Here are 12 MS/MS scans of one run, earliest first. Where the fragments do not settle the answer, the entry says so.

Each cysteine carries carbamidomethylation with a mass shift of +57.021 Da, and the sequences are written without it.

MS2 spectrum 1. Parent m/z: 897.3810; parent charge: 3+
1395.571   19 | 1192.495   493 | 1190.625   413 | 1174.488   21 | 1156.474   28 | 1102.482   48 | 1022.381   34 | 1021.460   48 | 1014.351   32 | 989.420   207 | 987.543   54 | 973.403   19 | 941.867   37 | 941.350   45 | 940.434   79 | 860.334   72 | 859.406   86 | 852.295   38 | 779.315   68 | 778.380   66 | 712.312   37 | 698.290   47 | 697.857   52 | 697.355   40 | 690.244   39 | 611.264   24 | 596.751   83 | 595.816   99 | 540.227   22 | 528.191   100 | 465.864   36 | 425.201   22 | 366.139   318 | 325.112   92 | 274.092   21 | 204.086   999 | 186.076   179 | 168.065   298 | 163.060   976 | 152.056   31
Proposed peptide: none found

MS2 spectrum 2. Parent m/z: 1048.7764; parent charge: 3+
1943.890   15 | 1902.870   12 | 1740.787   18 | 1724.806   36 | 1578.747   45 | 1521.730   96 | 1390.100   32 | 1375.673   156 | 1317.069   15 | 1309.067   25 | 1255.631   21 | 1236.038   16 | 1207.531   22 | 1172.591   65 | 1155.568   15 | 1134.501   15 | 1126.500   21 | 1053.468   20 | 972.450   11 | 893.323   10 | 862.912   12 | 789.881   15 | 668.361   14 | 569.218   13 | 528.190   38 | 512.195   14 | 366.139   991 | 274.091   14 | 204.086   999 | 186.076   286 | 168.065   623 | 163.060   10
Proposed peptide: no reliable match

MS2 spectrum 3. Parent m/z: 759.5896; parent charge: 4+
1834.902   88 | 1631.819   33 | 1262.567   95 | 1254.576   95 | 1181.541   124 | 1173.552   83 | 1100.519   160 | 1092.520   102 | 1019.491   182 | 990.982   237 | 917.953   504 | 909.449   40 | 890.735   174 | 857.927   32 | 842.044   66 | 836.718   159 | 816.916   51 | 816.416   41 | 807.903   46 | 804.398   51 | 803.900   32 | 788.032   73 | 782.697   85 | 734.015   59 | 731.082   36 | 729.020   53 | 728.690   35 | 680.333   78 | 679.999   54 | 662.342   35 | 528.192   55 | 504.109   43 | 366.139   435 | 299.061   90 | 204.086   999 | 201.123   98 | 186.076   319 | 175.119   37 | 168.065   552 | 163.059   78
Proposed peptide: no confident match

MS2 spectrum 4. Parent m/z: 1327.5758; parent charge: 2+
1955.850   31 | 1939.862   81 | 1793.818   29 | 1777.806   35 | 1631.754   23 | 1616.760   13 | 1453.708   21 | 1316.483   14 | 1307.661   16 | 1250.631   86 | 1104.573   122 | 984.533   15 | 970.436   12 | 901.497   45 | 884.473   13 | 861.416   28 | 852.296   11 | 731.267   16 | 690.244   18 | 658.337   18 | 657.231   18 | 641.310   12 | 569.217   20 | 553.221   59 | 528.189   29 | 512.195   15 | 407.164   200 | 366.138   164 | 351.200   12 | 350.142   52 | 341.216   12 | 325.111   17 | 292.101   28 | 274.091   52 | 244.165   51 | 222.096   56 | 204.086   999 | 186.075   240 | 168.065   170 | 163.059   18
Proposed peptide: LNLTTDPK plus an N-glycan near 1753 Da; its composition is open
Reliability: fairly high, 90%
Explained peaks:
mz,ion
168.065,HexNAc-2H2O
186.075,HexNAc-H2O
204.086,HexNAc
244.165,y2
341.216,b3
366.138,HexHexNAc
512.195,HexHexNAcFuc
528.189,Hex2HexNAc
641.310,b6-NH3
658.337,b6
901.497,Y0
1104.573,Y1
1250.631,Y1+Fuc
1307.661,Y2
1453.708,Y2+Fuc
1631.754,Y4
1793.818,Y5

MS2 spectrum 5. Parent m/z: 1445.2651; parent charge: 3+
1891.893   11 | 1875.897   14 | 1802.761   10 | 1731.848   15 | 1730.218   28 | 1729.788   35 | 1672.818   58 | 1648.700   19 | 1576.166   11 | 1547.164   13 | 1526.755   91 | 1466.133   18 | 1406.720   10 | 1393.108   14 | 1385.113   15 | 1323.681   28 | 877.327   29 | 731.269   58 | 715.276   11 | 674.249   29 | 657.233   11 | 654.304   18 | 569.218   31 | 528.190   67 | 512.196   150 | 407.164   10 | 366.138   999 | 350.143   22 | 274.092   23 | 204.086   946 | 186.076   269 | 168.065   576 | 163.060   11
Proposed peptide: unassigned

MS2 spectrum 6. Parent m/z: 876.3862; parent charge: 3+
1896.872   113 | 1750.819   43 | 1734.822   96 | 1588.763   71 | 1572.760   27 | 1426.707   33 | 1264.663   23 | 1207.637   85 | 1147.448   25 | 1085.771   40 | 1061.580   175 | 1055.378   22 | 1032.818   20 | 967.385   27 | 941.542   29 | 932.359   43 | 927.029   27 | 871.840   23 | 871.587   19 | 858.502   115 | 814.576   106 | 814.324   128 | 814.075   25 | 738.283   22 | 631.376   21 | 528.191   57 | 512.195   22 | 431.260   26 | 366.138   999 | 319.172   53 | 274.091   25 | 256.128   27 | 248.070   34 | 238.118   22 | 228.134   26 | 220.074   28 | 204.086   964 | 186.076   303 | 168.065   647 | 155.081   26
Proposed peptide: N(HexNAc4Hex5Fuc1)LSIQVGK
Reliability: fairly high, 90%
Modifications: an N-glycan of composition HexNAc4Hex5Fuc1 on N1; Formula: C105H179N15O61; Calculated monoisotopic mass: 2626.1366 Da
Explained peaks:
mz,ion
168.065,HexNAc-2H2O
186.076,HexNAc-H2O
204.086,HexNAc
228.134,b2
366.138,HexHexNAc
431.260,y4
512.195,HexHexNAcFuc
528.191,Hex2HexNAc
631.376,y6
858.502,Y0
1061.580,Y1
1207.637,Y1+Fuc
1264.663,Y2
1426.707,Y3
1588.763,Y4
1750.819,Y5

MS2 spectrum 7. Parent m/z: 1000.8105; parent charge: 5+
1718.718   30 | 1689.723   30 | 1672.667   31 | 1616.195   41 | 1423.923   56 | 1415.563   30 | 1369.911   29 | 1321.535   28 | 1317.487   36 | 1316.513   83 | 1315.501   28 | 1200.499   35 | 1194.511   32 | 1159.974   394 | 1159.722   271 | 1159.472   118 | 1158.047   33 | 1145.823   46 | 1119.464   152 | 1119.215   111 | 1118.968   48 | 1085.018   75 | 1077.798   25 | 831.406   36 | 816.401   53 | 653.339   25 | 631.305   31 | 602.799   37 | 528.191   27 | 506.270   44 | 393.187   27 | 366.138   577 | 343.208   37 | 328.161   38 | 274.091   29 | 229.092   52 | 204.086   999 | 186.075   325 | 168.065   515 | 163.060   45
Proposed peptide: no confident match

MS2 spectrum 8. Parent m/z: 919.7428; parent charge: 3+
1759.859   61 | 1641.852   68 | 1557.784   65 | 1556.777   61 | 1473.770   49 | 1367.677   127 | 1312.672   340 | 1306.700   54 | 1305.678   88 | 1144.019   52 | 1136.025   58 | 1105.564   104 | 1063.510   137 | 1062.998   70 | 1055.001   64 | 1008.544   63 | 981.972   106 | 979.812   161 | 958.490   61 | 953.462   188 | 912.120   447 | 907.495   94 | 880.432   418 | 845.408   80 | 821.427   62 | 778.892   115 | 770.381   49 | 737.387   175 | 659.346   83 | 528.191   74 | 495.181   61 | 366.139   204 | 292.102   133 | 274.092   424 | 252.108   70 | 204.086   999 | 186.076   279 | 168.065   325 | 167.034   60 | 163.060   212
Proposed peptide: NHSIFLADINQER carrying about 1200 Da of N-glycan of unsettled composition
Reliability: fairly high, 90%
Explained peaks:
mz,ion
168.065,HexNAc-2H2O
186.076,HexNAc-H2O
204.086,HexNAc
252.108,b2
366.139,HexHexNAc
528.191,Hex2HexNAc
659.346,y5
778.892,Y0 2+
845.408,y7
880.432,b8-H2O
953.462,Y1+Fuc 2+
958.490,y8
981.972,Y2 2+
1055.001,Y2+Fuc 2+
1062.998,Y3 2+
1105.564,y9
1144.019,Y4 2+
1305.678,y11
1556.777,Y0
1557.784,Y0 13C
1759.859,Y1

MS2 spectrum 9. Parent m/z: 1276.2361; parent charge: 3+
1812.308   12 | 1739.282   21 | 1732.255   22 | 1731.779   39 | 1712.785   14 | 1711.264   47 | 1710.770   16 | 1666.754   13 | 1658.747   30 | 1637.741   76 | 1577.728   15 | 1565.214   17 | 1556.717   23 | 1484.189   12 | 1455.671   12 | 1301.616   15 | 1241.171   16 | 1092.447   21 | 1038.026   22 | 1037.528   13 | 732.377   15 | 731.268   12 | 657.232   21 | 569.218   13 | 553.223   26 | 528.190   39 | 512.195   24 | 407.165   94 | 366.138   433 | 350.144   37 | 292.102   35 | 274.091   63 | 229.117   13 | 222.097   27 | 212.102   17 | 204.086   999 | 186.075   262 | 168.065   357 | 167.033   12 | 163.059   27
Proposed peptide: no reliable match

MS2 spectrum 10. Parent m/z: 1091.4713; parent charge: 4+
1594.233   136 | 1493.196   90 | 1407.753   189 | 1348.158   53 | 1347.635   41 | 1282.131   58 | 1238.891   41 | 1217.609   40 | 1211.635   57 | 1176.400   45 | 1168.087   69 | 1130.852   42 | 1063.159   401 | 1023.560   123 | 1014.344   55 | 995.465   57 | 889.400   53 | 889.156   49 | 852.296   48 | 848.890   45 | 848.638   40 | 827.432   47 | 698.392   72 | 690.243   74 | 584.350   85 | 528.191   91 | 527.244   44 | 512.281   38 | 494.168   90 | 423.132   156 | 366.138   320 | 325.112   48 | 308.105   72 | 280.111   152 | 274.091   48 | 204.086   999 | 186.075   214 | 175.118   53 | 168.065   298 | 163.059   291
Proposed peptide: CFDAMEVDALN(HexNAc2Hex6)SSHPVSTPVENPAQIR
Reliability: fairly high, 90%
Modifications: an N-glycan of composition HexNAc2Hex6 on N11; Formula: C178H284N38O84S2; Calculated monoisotopic mass: 4361.8561 Da
Explained peaks:
mz,ion
168.065,HexNAc-2H2O
175.118,y1
186.075,HexNAc-H2O
204.086,HexNAc
280.111,a2
308.105,b2
366.138,HexHexNAc
423.132,b3
494.168,b4
512.281,y9 2+
528.191,Hex2HexNAc
584.350,y5
698.392,y6
827.432,y7
995.465,Y0 3+
1023.560,y9
1063.159,Y1 3+
1130.852,Y2 3+
1211.635,y11
1238.891,Y4 3+
1407.753,y13
1594.233,Y1 2+

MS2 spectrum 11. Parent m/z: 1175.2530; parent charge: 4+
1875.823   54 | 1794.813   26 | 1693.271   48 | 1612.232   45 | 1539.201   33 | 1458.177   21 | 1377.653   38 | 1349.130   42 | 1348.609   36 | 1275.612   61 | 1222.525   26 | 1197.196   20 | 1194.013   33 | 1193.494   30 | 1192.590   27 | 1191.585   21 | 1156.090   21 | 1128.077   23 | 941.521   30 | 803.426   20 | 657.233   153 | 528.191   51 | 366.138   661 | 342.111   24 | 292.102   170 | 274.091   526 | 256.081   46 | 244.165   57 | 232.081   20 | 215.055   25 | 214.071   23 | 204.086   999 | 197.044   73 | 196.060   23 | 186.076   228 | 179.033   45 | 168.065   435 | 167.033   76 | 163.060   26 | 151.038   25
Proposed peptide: unknown

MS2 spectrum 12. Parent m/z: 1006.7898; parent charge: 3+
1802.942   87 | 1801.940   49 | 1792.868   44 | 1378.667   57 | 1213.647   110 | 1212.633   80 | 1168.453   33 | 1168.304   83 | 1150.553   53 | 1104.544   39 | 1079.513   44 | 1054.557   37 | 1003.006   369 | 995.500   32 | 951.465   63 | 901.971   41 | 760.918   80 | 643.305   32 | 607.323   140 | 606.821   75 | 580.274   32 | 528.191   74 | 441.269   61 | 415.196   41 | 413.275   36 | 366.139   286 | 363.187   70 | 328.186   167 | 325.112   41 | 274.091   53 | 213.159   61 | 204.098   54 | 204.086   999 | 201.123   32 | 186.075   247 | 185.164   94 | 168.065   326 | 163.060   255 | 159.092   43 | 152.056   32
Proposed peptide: VIDLWDLAQSAN(HexNAc2Hex5)LTDK
Reliability: fairly high, 90%
Modifications: an N-glycan of composition HexNAc2Hex5 on N12; Formula: C126H204N22O62; Calculated monoisotopic mass: 3017.3486 Da
Explained peaks:
mz,ion
159.092,imm. W
168.065,HexNAc-2H2O
185.164,a2
186.075,HexNAc-H2O
204.086,HexNAc
213.159,b2
328.186,b3
363.187,y3
366.139,HexHexNAc
413.275,a4
415.196,internal DLW
441.269,b4
528.191,Hex2HexNAc
1003.006,Y1 2+
1054.557,b9
1104.544,Y2 2+
1212.633,b11
1213.647,b11 13C
1801.940,Y0
1802.942,Y0 13C

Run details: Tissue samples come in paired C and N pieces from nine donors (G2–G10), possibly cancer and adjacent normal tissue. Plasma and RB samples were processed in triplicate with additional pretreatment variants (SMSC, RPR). Enzymatic digestion was performed using trypsin. Fragmentation was carried out by HCD.